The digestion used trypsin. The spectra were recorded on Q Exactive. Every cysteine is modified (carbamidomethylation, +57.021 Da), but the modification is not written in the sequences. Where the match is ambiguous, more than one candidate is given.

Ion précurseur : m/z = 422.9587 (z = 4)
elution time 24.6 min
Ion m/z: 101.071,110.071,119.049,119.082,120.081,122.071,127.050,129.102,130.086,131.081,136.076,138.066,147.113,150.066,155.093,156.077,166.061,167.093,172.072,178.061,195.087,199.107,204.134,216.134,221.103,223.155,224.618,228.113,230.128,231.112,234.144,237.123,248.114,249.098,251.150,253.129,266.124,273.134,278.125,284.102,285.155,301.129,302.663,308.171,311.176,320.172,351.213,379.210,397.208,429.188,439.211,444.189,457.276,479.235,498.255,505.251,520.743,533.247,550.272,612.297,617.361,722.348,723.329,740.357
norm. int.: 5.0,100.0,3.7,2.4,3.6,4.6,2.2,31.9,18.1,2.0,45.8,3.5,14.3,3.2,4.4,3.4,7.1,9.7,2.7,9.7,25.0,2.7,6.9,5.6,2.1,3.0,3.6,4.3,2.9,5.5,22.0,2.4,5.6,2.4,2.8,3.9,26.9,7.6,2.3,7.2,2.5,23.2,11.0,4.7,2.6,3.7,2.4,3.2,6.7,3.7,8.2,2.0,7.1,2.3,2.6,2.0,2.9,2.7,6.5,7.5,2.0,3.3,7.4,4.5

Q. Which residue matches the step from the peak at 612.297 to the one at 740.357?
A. The gap comes to 128.060. The residue that fits is glutamine (Q), residue mass 128.059.

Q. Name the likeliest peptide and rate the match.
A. AGHLNGVYHQGGTYSK
Conf.: confident

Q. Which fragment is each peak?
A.
- 147.11: y1
- 234.14: y2
- 397.21: y3
- 199.11: y3²⁺
- 498.26: y4
- 612.30: y6
- 740.36: y7
- 439.21: y8²⁺
- 520.74: y9²⁺
- 266.12: b3
- 379.21: b4
- 550.27: b6
- 129.10: y1-H2O
- 130.09: y1-NH3
- 216.13: y2-H2O
- 722.35: y7-H2O
- 723.33: y7-NH3
- 248.11: b3-H2O
- 533.25: b6-NH3
- 101.07: a2
- 351.21: a4
- 167.09: int(GH-CO)
- 172.07: int(NG)
- 195.09: int(GH)
- 223.16: int(HL-CO)
- 251.15: int(HL)
- 273.13: int(YH-CO)
- 285.16: int(LNG)
- 301.13: int(YH)
- 308.17: int(GHL)
- 429.19: int(YHQ)
- 110.07: imm. H
- 136.08: imm. Y

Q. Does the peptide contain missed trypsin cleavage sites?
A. Missed cleavages: none.

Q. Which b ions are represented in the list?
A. b3, b4 and b6.

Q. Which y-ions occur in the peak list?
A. y1, y2, y3, y4, y6, y7, y8 and y9.

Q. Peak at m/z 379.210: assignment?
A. What appears at m/z 379.210 is b4, namely the first 4 residues (AGHL), charge 1+.